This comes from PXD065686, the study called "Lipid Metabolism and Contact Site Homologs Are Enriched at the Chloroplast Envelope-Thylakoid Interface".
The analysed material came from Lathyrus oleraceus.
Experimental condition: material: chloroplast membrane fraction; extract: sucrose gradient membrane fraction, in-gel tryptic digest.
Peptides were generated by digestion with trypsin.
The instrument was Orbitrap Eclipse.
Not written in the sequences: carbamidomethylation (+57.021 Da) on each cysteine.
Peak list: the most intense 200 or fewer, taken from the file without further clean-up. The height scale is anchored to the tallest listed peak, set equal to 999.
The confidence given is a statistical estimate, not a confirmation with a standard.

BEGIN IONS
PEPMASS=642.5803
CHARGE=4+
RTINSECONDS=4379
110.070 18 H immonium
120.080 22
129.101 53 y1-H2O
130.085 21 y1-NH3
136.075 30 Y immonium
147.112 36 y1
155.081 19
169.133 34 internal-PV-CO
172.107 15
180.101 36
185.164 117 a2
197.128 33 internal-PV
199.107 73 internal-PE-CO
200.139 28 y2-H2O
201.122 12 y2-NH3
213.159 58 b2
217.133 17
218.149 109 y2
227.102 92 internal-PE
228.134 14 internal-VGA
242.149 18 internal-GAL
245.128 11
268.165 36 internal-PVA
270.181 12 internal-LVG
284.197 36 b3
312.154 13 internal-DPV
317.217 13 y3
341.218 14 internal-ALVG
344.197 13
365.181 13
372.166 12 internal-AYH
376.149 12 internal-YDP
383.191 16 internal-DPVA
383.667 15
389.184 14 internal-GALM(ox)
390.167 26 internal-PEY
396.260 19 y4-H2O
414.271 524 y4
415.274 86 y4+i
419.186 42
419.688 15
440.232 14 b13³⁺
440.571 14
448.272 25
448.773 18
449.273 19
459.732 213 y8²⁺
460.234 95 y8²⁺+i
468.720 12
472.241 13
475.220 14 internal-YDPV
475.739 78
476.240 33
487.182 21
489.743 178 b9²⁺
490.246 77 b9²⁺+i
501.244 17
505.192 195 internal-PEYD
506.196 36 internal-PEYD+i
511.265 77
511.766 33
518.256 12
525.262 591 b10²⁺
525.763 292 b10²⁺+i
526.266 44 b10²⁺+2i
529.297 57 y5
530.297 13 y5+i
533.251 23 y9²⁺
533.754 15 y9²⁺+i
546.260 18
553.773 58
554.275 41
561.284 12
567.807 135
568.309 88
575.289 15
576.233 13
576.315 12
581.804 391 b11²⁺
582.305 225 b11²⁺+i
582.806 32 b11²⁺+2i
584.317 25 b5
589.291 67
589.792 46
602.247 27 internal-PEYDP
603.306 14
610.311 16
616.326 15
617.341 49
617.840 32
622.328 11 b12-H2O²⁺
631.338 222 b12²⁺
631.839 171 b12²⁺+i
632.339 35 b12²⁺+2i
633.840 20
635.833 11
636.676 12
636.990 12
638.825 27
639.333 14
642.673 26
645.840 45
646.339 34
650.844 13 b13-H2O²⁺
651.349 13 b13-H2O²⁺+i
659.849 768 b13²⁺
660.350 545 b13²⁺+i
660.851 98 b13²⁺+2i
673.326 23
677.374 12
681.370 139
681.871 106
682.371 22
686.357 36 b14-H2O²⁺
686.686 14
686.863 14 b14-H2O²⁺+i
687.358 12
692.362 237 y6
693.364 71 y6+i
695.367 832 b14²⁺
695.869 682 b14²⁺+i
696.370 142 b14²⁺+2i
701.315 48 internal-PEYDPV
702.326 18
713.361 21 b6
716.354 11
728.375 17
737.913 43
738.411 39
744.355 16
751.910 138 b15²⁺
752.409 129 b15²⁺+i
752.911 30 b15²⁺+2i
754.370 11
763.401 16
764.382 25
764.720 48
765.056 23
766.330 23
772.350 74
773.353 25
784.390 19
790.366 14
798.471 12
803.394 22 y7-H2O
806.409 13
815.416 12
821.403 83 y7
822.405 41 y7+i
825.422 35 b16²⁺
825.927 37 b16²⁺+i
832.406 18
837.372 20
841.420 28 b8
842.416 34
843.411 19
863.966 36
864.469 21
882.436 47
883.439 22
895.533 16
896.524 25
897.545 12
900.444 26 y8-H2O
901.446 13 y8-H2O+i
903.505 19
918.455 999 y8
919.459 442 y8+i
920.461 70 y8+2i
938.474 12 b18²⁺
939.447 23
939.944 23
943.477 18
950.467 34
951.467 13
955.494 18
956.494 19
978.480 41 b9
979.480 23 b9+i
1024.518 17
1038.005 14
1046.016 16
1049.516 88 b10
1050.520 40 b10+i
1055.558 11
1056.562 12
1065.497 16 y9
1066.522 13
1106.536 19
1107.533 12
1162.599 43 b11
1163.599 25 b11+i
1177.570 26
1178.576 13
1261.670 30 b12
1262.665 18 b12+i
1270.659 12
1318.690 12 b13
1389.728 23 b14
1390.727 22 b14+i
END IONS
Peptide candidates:
- LVAYHEAGHALVGALM(ox)PEYDPVAK (99%)
Elemental formula: C117H179N29O34S; Monoisotopic mass: 2566.2890 Da; Error: +1.2 ppm; Share of listed intensity explained: 79%; Bond coverage: 20 of 23; Organism: Pisum sativum; Residues whose order the peaks leave open: L1-V2, Y4-H5, A7-G8